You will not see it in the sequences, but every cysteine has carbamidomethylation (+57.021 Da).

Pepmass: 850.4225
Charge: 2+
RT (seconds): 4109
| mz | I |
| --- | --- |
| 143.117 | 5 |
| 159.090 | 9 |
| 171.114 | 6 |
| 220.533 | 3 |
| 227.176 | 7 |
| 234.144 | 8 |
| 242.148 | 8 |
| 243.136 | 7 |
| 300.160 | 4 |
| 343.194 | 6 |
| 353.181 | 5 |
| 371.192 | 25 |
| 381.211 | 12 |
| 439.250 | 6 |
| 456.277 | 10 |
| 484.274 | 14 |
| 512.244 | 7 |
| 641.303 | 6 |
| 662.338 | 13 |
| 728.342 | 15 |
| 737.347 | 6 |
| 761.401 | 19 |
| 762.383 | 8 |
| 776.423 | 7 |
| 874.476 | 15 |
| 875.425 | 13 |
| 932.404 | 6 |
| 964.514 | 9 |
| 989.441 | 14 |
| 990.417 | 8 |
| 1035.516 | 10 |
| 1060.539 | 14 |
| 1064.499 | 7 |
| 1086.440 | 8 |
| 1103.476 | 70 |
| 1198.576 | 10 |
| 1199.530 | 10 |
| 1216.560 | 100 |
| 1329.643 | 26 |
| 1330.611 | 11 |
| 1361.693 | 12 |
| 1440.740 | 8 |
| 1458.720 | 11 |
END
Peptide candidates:
1) AGIEILNNFSEMFSK	99%
PTMs: none
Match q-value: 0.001
Specificity: one end was not made by the enzyme
Order taken from the database: A1-I3, N8-S10, S14-K15
Interpreted peaks: 143.12 (internal GI-CO), 171.11 (internal GI), 227.18 (internal IL), 234.14 (y2+), 242.15 (b3+), 343.19 (a4+), 353.18 (b4-H2O+), 371.19 (b4+), 381.21 (y3+), 456.28 (a5+), 484.27 (b5+), 512.24 (y4+), 641.30 (y5+), 989.44 (y8+), 1086.44 (y9-NH3+), 1103.48 (y9+), 1199.53 (y10-NH3+), 1216.56 (y10+), 1329.64 (y11+)

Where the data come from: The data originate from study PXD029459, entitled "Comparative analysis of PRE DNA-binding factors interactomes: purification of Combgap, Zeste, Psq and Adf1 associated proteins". Source organism: Drosophila melanogaster. Conditions of this sample: strain: S2 cells; material: nuclear extract; extract: immunoprecipitation eluate. Proteins were proteolysed with trypsin. Recorded on Orbitrap Fusion Lumos.